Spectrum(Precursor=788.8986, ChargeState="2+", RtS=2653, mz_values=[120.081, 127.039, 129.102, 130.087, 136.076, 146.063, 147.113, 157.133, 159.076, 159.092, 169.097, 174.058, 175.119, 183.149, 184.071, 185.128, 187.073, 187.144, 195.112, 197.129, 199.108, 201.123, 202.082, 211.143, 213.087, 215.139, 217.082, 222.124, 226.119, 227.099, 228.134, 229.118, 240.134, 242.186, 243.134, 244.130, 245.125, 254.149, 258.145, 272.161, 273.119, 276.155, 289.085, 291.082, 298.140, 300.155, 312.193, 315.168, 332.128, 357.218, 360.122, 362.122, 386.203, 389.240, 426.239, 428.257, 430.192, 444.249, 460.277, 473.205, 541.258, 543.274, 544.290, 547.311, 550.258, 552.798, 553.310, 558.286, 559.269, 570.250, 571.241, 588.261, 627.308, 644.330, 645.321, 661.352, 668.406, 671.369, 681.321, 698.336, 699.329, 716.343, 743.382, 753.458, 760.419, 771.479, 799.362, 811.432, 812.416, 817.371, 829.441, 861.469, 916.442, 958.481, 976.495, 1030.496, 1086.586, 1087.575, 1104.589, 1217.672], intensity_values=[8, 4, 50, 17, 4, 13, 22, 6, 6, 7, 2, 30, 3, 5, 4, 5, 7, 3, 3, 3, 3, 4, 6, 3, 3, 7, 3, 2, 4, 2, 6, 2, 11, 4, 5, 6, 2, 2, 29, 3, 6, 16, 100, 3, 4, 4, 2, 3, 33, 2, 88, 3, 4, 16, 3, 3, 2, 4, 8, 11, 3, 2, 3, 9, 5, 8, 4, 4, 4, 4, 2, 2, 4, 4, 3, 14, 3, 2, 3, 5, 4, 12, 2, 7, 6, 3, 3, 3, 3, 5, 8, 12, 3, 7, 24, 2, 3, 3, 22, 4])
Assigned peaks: 129.102 -> y(1)-H2O, 130.087 -> y(1)-NH3, 146.063 -> a(1), 147.113 -> y(1), 157.133 -> int. AI-CO, 159.076 -> int. SA, 174.058 -> b(1), 184.071 -> int. NS-H2O, 185.128 -> int. AI, 187.073 -> int. DA, 201.123 -> int. TV, 202.082 -> int. NS, 215.139 -> int. LE-CO, 217.082 -> int. DT, 242.186 -> int. IK, 243.134 -> int. LE, 244.130 -> int. KD, 254.149 -> int. SAL-H2O, 258.145 -> y(2)-H2O, 272.161 -> int. SAL, 273.119 -> int. NSA, 276.155 -> y(2), 289.085 -> b(2), 300.155 -> int. DAI, 315.168 -> int. TVN, 332.128 -> a(3), 360.122 -> b(3), 386.203 -> int. NSAL, 389.240 -> y(3), 430.192 -> int. DTVN, 444.249 -> int. KDTV, 460.277 -> y(4), 473.205 -> b(4), 544.290 -> y(10)-NH3(2+), 547.311 -> y(5), 550.258 -> b(10)-H2O(2+), 552.798 -> y(10)(2+), 559.269 -> b(10)(2+), 644.330 -> y(6)-NH3, 661.352 -> y(6), 760.419 -> y(7), 799.362 -> b(7)-H2O, 817.371 -> b(7), 861.469 -> y(8), 916.442 -> b(8), 958.481 -> y(9)-H2O, 976.495 -> y(9), 1030.496 -> b(9), 1086.586 -> y(10)-H2O, 1104.589 -> y(10), 1217.672 -> y(11)
First choice: (ac)-MDAIKDTVNSALEK
Match probability: 0.99
Modified residues: acetylation on the N-terminus
Molecular formula: C66H113N17O25S
Precursor error: +0.8 ppm
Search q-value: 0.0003
Protein: UDP-N-acetylglucosamine diphosphorylase (AA0117_g11974, A0A177D7D6)
Precursor neutral mass: 1575.783 Da
Residues the ladder does not order: none

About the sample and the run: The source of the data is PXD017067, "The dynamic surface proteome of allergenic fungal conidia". The sample: organism: Alternaria alternata; material: resting conidia. Digestion protease: trypsin. Data were collected on Q Exactive.